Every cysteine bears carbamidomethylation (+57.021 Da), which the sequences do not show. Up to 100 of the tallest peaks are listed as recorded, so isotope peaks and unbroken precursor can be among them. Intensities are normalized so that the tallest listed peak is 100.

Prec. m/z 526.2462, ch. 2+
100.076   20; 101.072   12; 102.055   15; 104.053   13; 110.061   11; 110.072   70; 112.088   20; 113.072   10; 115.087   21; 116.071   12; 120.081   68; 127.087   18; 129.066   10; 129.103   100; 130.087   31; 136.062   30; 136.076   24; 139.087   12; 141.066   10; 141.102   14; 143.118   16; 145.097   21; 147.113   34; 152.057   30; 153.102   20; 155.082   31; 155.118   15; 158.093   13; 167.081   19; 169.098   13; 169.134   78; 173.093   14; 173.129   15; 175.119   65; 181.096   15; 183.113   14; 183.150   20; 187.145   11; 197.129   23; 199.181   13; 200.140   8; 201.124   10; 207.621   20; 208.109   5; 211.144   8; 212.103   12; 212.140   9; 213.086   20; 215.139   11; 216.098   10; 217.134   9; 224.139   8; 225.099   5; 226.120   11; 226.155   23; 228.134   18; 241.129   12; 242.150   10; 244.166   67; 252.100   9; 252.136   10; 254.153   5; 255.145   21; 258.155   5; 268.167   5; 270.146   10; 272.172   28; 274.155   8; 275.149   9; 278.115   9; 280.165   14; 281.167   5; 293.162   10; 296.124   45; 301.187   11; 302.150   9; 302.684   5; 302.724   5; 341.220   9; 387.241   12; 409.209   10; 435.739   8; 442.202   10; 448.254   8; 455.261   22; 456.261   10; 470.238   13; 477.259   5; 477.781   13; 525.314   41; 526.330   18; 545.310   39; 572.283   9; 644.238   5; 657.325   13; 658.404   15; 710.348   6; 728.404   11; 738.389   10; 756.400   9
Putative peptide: T[Phospho]PDLPGFPK, near certain
Theoretical neutral mass: 1050.4787 Da; Error: -0.8 ppm; Backbone bonds with an ion: 6 of 8; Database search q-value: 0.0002; Protein's organism: Neurospora crassa; Precursor neutral mass: 1050.478 Da; Stretches of unproven order: P2-D3, G6-F7
Matched peaks: imm. F 120.081; y1-H2O 129.103; y1-NH3 130.087; y1 147.113; b2-H3PO4 181.096; y2-H2O 226.155; y2 244.166; int. LPG 268.167; b3-H3PO4 296.124; int. PGF 302.150; b4-H3PO4 409.209; y8(2+) 435.739; y4 448.254; parent-H3PO4(2+) 477.259; y5 545.310; y6 658.404; b7-H3PO4 710.348; y7-NH3 756.400

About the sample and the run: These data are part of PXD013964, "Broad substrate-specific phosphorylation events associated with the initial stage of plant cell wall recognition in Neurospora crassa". organism=Neurospora crassa. Recorded for this sample: strain: FGSC 2489; genotype: wild type; medium: Vogel's salts, pre-grown on 2% sucrose; treatment: D-glucose; dose: 2 mM; time: 2 minute; extract: IMAC phosphopeptide enrichment. The enzyme used for digestion was trypsin. Instrument used: Q Exactive.